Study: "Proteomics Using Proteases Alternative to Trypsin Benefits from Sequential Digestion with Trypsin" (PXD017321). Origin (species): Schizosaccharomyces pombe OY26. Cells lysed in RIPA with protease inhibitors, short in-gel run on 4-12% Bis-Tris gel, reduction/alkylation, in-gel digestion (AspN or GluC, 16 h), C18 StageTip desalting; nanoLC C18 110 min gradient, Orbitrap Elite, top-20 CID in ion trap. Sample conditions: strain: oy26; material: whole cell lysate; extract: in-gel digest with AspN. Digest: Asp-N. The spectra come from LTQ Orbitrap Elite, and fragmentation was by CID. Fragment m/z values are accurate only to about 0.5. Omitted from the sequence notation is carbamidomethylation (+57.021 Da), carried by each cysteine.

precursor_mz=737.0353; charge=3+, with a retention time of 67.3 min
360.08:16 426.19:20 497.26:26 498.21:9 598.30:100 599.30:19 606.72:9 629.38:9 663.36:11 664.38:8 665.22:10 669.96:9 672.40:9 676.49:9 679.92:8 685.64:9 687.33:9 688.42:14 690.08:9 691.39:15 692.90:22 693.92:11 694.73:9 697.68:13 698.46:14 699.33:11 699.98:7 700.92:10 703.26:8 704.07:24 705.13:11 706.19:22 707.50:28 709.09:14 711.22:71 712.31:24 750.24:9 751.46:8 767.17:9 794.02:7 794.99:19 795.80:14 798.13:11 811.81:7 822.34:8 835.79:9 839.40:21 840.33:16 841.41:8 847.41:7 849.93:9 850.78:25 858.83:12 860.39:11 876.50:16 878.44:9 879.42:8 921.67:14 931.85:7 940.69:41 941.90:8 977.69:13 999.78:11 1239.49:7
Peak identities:
* 426.19 = y4
* 497.26 = y5 +A
* 598.30 = y6 +T
* 711.22 = y7 +I
* 839.40 = y8 +Q
* 687.33 = y12(2+)
* 794.99 = y14(2+) +SK
* 858.83 = y15(2+) +Q
* 940.69 = y16(2+) +Y
* 629.38 = b10(2+)
* 822.34 = y8-17
* 1239.49 = b10-18
* 498.21 = y5 iso1
* 599.30 = y6 iso1
* 712.31 = y7 iso1
Candidate: ESLYQSKYEELQITAGRHG
Match probability: 99%
Other possibilities: none in contention
Molecular formula: C96H149N27O33
Calculated mass: 2208.0811 Da
Backbone bonds with an ion: 10 of 18
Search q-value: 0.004
Organism: Homo sapiens
Observed mass: 2208.084 Da
Order not fixed by the main ion series: E1-L3, S6-K7, Y8-E10, G16-G19